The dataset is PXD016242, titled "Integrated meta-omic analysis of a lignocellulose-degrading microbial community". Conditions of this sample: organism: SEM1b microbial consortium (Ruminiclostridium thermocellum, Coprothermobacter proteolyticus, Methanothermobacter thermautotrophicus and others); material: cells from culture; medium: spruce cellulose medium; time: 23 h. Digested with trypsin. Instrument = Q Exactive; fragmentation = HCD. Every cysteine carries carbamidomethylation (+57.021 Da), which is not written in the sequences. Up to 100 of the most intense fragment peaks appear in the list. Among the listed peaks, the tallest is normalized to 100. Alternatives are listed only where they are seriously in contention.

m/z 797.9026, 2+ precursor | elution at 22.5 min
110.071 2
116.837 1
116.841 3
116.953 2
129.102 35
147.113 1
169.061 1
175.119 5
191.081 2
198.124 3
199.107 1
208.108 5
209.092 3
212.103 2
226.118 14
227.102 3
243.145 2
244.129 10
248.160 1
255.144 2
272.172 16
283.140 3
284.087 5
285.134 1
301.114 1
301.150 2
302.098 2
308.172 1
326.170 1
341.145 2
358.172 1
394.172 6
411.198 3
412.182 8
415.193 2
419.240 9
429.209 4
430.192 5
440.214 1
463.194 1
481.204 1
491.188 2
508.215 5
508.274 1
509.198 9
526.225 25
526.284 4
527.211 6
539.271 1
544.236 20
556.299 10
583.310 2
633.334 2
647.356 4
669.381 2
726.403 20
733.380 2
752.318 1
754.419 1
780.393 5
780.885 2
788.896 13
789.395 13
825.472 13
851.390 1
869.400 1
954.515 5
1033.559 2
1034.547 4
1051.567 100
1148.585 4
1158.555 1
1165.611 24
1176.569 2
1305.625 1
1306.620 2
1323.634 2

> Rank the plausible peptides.
EGDKNPEVGIHFPR (prob. 0.99)

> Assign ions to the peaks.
{"y9": 1051.567, "b5-H2O": 526.225, "y10": 1165.611, "y6": 726.403, "b5": 544.236, "y2": 272.172, "parent-NH3(2+)": 789.395, "y7": 825.472, "parent-H2O(2+)": 788.896, "y4": 556.299, "DK internal": 244.129, "y3": 419.240, "b4-H2O": 412.182, "b5-NH3": 527.211, "y1": 175.119, "y8": 954.515, "b4": 430.192, "b3-H2O": 284.087, "y9(2+)": 526.284, "y10-NH3": 1148.585, "y11(2+)": 647.356, "y9-NH3": 1034.547, "PE-H2O internal": 209.092, "PE internal": 227.102, "b3": 302.098, "y5": 669.381, "NPE internal": 341.145, "KN internal": 243.145, "b11": 1176.569, "imm. H": 110.071, "PEVGIH internal": 633.334, "y10(2+)": 583.310, "y9-H2O": 1033.559, "b12": 1323.634, "GDKN internal": 415.193, "y13(2+)": 733.380, "y2-NH3": 255.144, "GDK internal": 301.150, "b12-H2O M+1": 1306.620, "NP internal": 212.103, "b8-H2O": 851.390, "b8": 869.400, "PEV internal": 326.170, "NPEV internal": 440.214, "b11-H2O": 1158.555, "b2-H2O": 169.061, "DKN internal": 358.172, "b7-H2O": 752.318, "HF internal": 285.134, "b12-H2O": 1305.625, "GIH internal": 308.172, "PE-CO internal": 199.107, "y4-NH3": 539.271}